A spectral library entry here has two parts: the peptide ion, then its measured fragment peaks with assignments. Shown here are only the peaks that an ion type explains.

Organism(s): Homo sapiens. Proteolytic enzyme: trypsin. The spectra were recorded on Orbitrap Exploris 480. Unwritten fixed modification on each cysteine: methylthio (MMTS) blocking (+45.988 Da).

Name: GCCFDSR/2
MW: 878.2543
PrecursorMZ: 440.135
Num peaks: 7
120.080 13 imm(F)
179.031 44 a2
207.026 15 b2
262.151 100 y2
377.178 30 y3
524.247 32 y4
673.243 91 y5
Conf.: confident

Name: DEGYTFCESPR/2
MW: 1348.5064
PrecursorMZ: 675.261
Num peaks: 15
102.054 10 imm(E)
120.079 9 imm(F)
136.075 20 imm(Y)
217.082 31 a2
245.079 38 b2
272.173 6 y2
302.098 38 b3
359.204 13 y3
488.246 8 y4
637.242 31 y5
784.312 53 y6
885.359 100 y7
1048.424 16 y8
1087.441 6 y9-18
1105.443 57 y9
Conf.: confident

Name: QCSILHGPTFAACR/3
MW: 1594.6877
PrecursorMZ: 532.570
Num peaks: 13
110.071 82 imm(H)
120.080 42 imm(F)
175.118 11 y1
395.151 24 y3
466.191 43 y4
503.224 27 y9(2+)
573.250 20 b5-18
613.258 35 y5
714.307 26 y6
768.315 13 b7-17
811.362 38 y7
868.379 100 y8
1005.431 18 y9
Conf.: confident